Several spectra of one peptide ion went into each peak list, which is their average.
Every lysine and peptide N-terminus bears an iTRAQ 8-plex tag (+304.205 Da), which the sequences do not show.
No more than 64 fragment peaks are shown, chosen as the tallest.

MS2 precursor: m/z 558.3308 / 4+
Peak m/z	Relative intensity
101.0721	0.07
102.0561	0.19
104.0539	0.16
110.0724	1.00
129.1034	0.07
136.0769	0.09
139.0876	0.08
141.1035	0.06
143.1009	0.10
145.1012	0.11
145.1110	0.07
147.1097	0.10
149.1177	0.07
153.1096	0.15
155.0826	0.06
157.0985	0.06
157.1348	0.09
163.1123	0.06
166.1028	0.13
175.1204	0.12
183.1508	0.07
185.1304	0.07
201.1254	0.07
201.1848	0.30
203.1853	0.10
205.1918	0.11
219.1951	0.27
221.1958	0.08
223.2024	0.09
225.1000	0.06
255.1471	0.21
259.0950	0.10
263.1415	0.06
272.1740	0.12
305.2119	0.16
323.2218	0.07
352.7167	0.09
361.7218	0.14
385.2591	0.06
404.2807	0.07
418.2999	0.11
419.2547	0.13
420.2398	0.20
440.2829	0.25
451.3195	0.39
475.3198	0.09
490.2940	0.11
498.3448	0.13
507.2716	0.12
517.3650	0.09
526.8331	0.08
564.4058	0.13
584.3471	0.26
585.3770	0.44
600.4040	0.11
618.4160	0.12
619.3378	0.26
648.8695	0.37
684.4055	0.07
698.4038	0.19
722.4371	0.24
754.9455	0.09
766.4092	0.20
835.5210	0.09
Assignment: DSLKDEVLHSLLPR 99%
Modifications: only the fixed ones; Molecular formula: C85[13C]14H168N26[15N]2O29; Calculated monoisotopic mass: 2229.2942 Da; Explained intensity: 47%; Backbone bonds with an ion: 12 of 13; Species: Escherichia coli; Stretches of unproven order: L3-K4
Fragment annotation: 102.0561 Imm-E, 110.0724 Imm-H, 175.1204 y1, 201.1254 internal-SL, 225.1000 internal-HS, 255.1471 y2-NH3, 272.1740 y2, 305.2119 cleaved tag, 352.7167 y6-H2O 2+, 361.7218 y6 2+, 385.2591 y3, 420.2398 b1, 498.3448 y4, 507.2716 b2, 526.8331 b4 2+, 584.3471 b5 2+, 585.3770 y5, 648.8695 b6 2+, 698.4038 b7 2+, 722.4371 y6, 754.9455 b8 2+, 835.5210 y7

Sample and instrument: Species: Escherichia coli. The spectra were recorded with HCD fragmentation.